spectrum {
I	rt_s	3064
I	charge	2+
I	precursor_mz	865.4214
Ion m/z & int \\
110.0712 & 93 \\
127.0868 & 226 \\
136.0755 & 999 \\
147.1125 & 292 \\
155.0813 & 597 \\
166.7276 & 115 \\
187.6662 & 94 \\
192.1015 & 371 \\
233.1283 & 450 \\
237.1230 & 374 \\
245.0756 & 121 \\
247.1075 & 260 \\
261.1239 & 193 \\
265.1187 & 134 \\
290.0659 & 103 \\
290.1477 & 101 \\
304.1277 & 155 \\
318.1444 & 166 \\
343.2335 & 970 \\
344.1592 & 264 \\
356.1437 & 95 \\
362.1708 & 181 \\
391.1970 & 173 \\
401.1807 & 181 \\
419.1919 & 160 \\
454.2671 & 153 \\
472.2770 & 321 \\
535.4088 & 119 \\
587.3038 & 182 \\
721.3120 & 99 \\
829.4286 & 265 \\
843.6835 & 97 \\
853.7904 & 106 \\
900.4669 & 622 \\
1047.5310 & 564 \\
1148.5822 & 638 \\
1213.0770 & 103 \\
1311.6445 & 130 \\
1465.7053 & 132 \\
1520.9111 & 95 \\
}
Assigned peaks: y1 +K = 147.1125, y3 +PV = 343.2335, y4 +Q(deam) = 472.2770, y5 +D = 587.3038, y7 +LE = 829.4286, y8 +A = 900.4669, y9 +F = 1047.5310, y10 +T = 1148.5822, y11 +Y = 1311.6445, b2 +YT = 265.1187, b4 +GP = 419.1919, y4-H2O = 454.2671, b2-H2O = 247.1075, b3-H2O = 304.1277, b4-H2O = 401.1807, a2 = 237.1230, a4 = 391.1970, internal GP-CO = 127.0868, internal GP = 155.0813, internal PY-CO = 233.1283, internal ED = 245.0756, internal PY = 261.1239, internal GPY = 318.1444, internal PYT-H2O = 344.1592, internal PYT = 362.1708, Imm-Y = 136.0755
Ranked matches:
1) YTGPYTFALEDQ(deam)PVK: very high, 99%
PTMs: deamidation on Q12; Formula: C81H116N16O26; Precursor error: +2.1 ppm; Explained intensity: 84%; Bonds covered: 10 of 14; Protein match: Desmoglein-3 (DSG3, P32926); Protein positions: 520-534; Protein's organism: Homo sapiens; Observed mass: 1728.828 Da; Residues whose order the peaks leave open: Y1-T2, G3-P4, L9-E10, P13-V14

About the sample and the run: Species sampled: Homo sapiens. The sample: clinical group: histologically normal; time: adult; material: esophagus; extract: basic reversed-phase peptide fractionation; method: basic reversed-phase fractionation, LTQ Orbitrap Velos; fraction: 24. The protein sample was treated with trypsin for digestion. Ion dissociation was performed by HCD.